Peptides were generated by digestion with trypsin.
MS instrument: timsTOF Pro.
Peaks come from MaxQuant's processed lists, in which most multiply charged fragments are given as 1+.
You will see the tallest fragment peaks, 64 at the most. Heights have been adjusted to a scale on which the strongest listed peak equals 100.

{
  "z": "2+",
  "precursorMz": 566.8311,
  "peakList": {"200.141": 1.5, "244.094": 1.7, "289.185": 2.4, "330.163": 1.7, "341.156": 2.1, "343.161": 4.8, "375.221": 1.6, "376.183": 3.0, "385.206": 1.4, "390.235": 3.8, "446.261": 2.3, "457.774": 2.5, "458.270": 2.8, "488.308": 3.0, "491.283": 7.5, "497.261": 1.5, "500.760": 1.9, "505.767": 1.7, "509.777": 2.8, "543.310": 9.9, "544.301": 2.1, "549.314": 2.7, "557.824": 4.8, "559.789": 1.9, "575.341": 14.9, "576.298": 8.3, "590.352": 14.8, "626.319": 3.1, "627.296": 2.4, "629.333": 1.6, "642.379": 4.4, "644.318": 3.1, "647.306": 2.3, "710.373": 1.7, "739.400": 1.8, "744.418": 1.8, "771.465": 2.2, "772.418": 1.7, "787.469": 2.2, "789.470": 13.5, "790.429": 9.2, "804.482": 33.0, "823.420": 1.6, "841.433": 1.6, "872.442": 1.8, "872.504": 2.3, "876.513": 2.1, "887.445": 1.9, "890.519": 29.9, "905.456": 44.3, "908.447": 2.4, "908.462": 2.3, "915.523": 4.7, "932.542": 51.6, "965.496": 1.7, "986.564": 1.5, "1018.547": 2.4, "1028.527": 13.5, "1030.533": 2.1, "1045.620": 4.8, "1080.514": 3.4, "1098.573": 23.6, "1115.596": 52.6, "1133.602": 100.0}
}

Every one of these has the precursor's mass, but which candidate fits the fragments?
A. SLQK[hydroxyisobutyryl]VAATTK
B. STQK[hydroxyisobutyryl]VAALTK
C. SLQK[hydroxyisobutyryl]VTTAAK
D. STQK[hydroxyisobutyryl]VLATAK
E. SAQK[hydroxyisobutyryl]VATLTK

C
Matched b and y ions: 8 for A, 3 for B, 11 for C, 4 for D and 3 for E.

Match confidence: 0.90
Identified fragments: 289.185 is y3 | 390.235 is y4 | 491.283 is y5 | 590.352 is y6 | 804.482 is y7 | 932.542 is y8 | 1045.620 is y9 | 543.310 is b4 | 642.379 is b5 | 915.523 is b8 | 986.564 is b9 | 200.141 is y2-H2O | 787.469 is y7-NH3 | 457.774 is y8-H2O++ | 557.824 is prec-H2O++